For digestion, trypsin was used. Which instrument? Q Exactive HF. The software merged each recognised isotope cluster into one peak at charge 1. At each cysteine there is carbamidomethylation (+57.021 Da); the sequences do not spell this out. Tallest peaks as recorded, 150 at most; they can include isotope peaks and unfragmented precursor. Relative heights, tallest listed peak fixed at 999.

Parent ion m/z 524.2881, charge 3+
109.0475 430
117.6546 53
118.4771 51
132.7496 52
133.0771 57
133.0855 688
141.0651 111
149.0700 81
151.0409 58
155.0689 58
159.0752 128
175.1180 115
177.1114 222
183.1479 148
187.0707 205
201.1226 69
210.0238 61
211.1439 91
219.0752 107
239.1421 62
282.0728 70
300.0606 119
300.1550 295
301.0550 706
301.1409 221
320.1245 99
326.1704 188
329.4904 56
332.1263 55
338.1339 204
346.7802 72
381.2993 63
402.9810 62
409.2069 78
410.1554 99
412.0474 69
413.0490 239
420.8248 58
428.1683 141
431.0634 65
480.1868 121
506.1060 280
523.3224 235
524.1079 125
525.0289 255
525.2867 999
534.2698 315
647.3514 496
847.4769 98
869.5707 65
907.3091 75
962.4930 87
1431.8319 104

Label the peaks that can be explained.
* 175.1180 = y(1) +R
* 534.2698 = y(4) +DML
* 647.3514 = y(5) +L
* 847.4769 = y(7) +TV
* 962.4930 = y(8) +D
* 187.0707 = b(2) +GE
* 300.1550 = b(3) +L
* 159.0752 = a(2)
* 326.1704 = int(PLD)

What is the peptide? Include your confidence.
1. GELVPLDTVLDMLR (prob. 99%)

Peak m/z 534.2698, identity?
Identity of m/z 534.2698: y(4) - the last 4 residues (DMLR), charge 1+.

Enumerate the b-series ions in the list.
b2 and b3.

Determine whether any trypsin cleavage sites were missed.
No.

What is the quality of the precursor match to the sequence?
The mass error is -0.7 ppm, as the calculated m/z is 524.2885.